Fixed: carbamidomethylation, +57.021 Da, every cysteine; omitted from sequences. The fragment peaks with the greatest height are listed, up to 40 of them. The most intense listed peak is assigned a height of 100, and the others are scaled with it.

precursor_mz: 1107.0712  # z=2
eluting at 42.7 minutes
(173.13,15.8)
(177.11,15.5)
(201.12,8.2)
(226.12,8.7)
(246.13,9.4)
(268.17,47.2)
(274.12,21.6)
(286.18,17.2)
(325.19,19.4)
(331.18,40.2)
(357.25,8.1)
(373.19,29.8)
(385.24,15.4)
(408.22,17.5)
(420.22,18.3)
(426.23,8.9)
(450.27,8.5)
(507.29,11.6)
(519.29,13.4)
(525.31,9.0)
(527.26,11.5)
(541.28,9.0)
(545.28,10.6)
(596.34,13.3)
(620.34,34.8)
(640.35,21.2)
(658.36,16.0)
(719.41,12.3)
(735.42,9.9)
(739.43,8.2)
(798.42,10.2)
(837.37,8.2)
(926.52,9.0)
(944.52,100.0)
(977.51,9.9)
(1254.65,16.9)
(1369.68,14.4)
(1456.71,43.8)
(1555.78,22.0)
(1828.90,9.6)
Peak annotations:
420.22 → y_3
519.29 → y_4
620.34 → y_5
719.41 → y_6
944.52 → y_9
1254.65 → y_11
1369.68 → y_12
1456.71 → y_13
1555.78 → y_14
1828.90 → y_16
286.18 → b_3
385.24 → b_4
545.28 → b_5
658.36 → b_6
331.18 → y_2-H2O
926.52 → y_9-H2O
268.17 → b_3-H2O
527.26 → b_5-H2O
640.35 → b_6-H2O
357.25 → a_4
173.13 → internal-VT-CO
201.12 → internal-VT
226.12 → internal-PGA
246.13 → internal-CL-CO
274.12 → internal-CL
325.19 → internal-PGAV
373.19 → internal-LVC
426.23 → internal-PGAVT
525.31 → internal-PGAVTV
Assignment: ATLVCLVSDFYPGAVTVAW(+15.99)K
Reliability: 75%
Other candidates: none

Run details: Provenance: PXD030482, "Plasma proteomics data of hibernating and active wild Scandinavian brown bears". Material from Ursus arctos arctos was analysed. Plasma proteomics of wild subadult Scandinavian brown bears sampled during hibernation (winter) and in the active state (summer). Paired winter and summer samples from the same bears allow identification of proteins linked to hibernation physiology. Peptides were generated by digestion with trypsin. Note that the data were acquired on Q Exactive HF with HCD fragmentation.